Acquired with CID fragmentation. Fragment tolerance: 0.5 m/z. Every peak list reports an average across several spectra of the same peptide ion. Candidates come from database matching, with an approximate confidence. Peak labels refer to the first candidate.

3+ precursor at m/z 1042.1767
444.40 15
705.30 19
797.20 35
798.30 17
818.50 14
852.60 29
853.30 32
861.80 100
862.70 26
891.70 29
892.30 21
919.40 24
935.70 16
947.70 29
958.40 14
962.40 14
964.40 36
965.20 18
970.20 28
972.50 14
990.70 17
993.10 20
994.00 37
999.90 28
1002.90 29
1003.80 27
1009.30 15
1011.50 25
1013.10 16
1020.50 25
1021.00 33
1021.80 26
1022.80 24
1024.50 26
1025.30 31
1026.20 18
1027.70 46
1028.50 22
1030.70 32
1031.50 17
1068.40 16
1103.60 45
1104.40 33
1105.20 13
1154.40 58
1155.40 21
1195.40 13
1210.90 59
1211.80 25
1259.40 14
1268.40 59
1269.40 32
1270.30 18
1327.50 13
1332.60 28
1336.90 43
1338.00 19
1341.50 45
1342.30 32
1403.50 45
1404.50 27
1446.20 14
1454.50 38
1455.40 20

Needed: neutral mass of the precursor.
The neutral mass is 3123.508 Da, from (m/z − 1.00728) × 3.

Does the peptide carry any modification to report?
No, there is none to report.

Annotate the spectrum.
444.40 [y4], 797.20 [y14^2], 861.80 [y15^2], 947.70 [y17^2], 1011.50 [y18^2], 1068.40 [y19^2], 1154.40 [y21^2], 1210.90 [y22^2], 1268.40 [y23^2], 1336.90 [y24^2], 891.70 [y24^3], 964.40 [y26^3], 705.30 [b6], 818.50 [b7], 919.40 [b8], 1403.50 [b13], 1341.50 [b24^2], 1454.50 [b26^2], 852.60 [y15-H2O^2], 972.50 [b9-H2O], 962.40 [b18^2 or a9], 1103.60 [b10 or y20^2], 1404.50 [b13 13C]

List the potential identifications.
SFSMHDLTAIQGDEPVGHRPYQTLPEAK
P(correct): 0.99
Lower-ranked matches: none

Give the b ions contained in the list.
b6, b7, b8, b13, b24 and b26.